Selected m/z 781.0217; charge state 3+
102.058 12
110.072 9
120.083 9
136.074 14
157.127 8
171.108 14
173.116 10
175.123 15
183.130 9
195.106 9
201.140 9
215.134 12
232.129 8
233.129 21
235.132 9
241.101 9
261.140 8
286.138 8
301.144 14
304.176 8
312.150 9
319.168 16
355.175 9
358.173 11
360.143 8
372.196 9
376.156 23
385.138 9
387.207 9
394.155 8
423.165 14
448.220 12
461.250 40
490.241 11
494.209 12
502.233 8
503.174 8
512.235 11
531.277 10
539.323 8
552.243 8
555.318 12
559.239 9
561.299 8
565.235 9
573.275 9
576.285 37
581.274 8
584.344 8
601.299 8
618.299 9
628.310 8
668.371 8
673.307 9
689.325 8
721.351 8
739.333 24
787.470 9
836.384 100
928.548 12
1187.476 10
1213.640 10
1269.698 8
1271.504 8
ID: VANWFMDQGVEEVPYDAASGR
Match confidence: probable
Could also be: nothing close
Modifications: none
Theoretical neutral mass: 2340.0481 Da
Precursor mass error: -2.1 ppm
Taxon: Corynebacterium glutamicum
Precursor neutral mass: 2340.043 Da
Residues whose order the peaks leave open: V1-F5, M6-V13, S19-R21
Matched peaks:
102.058 12 unassigned
110.072 9 unassigned
120.083 9 imm F
136.074 14 imm Y
157.127 8 unassigned
171.108 14 unassigned
173.116 10 unassigned
175.123 15 unassigned
183.130 9 unassigned
195.106 9 unassigned
201.140 9 unassigned
215.134 12 unassigned
232.129 8 unassigned
233.129 21 unassigned
235.132 9 unassigned
241.101 9 unassigned
261.140 8 unassigned
286.138 8 internal GVE
301.144 14 unassigned
304.176 8 unassigned
312.150 9 unassigned
319.168 16 y3+
355.175 9 unassigned
358.173 11 unassigned
360.143 8 unassigned
372.196 9 y4-H2O+
376.156 23 unassigned
385.138 9 unassigned
387.207 9 unassigned
394.155 8 unassigned
423.165 14 unassigned
448.220 12 unassigned
461.250 40 y5+
490.241 11 unassigned
494.209 12 unassigned
502.233 8 unassigned
503.174 8 unassigned
512.235 11 unassigned
531.277 10 unassigned
539.323 8 unassigned
552.243 8 unassigned
555.318 12 unassigned
559.239 9 y6-NH3+
561.299 8 unassigned
565.235 9 unassigned
573.275 9 unassigned
576.285 37 y6+
581.274 8 unassigned
584.344 8 unassigned
601.299 8 unassigned
618.299 9 b5+
628.310 8 unassigned
668.371 8 unassigned
673.307 9 unassigned
689.325 8 unassigned
721.351 8 unassigned
739.333 24 y7+
787.470 9 unassigned
836.384 100 y8+
928.548 12 unassigned
1187.476 10 unassigned
1213.640 10 unassigned
1269.698 8 unassigned
1271.504 8 unassigned

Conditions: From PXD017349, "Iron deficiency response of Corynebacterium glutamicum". The specimen is from Corynebacterium glutamicum ATCC 13032. Sample details: strain: ATCC 13032; genotype: wild type; material: cells; medium: glucose minimal medium; time: late exponential phase; treatment: regular iron; dose: 36 µM iron. Protein cleavage by trypsin. Run on TripleTOF 6600.